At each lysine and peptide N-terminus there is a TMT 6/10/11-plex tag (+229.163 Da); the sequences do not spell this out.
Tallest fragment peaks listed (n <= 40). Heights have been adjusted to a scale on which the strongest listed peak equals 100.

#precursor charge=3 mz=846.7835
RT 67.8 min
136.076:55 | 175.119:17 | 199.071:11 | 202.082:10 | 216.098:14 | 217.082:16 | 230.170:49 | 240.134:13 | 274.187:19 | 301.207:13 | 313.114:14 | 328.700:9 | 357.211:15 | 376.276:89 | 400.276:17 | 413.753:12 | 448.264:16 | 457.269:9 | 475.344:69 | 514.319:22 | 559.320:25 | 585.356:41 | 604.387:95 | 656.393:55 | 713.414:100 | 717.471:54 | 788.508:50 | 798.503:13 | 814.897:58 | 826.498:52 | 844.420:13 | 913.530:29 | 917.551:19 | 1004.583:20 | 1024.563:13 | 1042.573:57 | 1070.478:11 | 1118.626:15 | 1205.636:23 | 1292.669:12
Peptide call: AVNAAGLSEYSQNSEAIEVK
Est. probability: 0.99
PTMs: only the fixed ones | Chemical formula: C104[13C]8H182N26[15N]2O38 | Monoisotopic mass: 2537.3379 Da | Mass error: -3.6 ppm | Share of listed intensity explained: 81% | Bond coverage: 19 of 19 | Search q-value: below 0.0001 | Protein: Myomesin-1 (MYOM1, A0A9L0SLX0)
Assignments:
| m/z | ion |
|---|---|
| 713.41 | b6+ |
| 604.39 | y3+ |
| 376.28 | y1+ |
| 475.34 | y2+ |
| 1042.57 | b9+ |
| 656.39 | b5+ |
| 136.08 | Y immonium |
| 717.47 | y4+ |
| 826.50 | b7+ |
| 788.51 | y5+ |
| 230.17 | whole tag |
| 585.36 | b4+ |
| 913.53 | b8+ |
| 1205.64 | b10+ |
| 514.32 | b3+ |
| 1004.58 | y7+ |
| 917.55 | y6+ |
| 400.28 | b2+ |
| 217.08 | internal SE |
| 1118.63 | y8+ |
| 216.10 | internal SQ |
| 798.50 | a7+ |
| 301.21 | b1+ |
| 1024.56 | b9-H2O+ |
| 1292.67 | b11+ |
| 199.07 | internal SE-H2O |
| 202.08 | internal NS |

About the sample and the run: The sample material stems from Equus caballus. The sample: strain: Warmblood; material: gluteus medius muscle; mixed groups: myofibrillar myopathy and control horses in one TMT10 set; extract: RIPA buffer protein extract, tryptic peptides. Digestion enzyme: trypsin. Spectra from Q Exactive HF.